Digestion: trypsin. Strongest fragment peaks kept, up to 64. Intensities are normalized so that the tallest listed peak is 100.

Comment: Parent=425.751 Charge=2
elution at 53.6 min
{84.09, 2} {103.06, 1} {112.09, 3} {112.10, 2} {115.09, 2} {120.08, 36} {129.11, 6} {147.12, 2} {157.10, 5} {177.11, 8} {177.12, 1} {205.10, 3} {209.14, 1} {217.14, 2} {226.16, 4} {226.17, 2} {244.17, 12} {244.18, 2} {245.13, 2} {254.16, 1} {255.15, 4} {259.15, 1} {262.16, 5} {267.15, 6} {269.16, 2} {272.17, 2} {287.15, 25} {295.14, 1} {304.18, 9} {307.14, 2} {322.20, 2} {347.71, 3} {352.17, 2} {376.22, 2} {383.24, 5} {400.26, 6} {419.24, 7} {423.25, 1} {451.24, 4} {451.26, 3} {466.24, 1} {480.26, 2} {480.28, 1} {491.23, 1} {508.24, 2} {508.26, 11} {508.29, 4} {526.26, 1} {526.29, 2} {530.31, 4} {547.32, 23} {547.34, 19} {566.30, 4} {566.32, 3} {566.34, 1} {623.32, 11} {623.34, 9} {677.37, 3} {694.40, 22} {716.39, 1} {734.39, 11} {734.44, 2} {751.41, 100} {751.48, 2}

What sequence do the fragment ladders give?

The precursor ion (m/z 425.751, charge 2+) has a neutral mass of 849.487 Da.

The y ions, taken from the C-terminus, build up from water plus a proton (19.018):
y2 244.17: +225.15 = possibly K + P (order not shown)
y3 400.26: +156.09 = R
y4 547.34: +147.08 = F
y5 694.40: +147.06 = F
y6 751.41: +57.01 = G
MH+ minus the last y ion: 99.08 = V

The b ladder begins at 1.007 (a proton) and is read from the N-terminus:
b? 157.10: +156.09 = possibly R, or G + V (order not shown)
b? 451.24: +294.14 = a gap consistent with F + F
From the last b ion to the whole peptide (MH+ - H2O): 381.24 = a gap (residues unknown)

The steps fix VGFFR<225.15>, where a mass stands for residues that they leave open.

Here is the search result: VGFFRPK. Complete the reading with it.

PK accounts for the 225.15 gap (calc. 225.148).
The peptide's calculated mass is 849.486 Da.

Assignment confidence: strong, 95%
Annotated peaks: 244.17: y_2 +PK, 400.26: y_3 +R, 547.34: y_4 +F, 694.40: y_5 +F, 347.71: y_5^2+, 751.41: y_6 +G, 376.22: y_6^2+, 157.10: b_2 +VG, 451.24: b_4 +FF, 304.18: b_5^2+ +R, 226.16: y_2-18, 383.24: y_3-17, 530.31: y_4-17, 677.37: y_5-17, 734.39: y_6-17, 226.17: int. RP-28, 254.16: int. RP, 352.17: int. GFF, 112.09: immonium R-17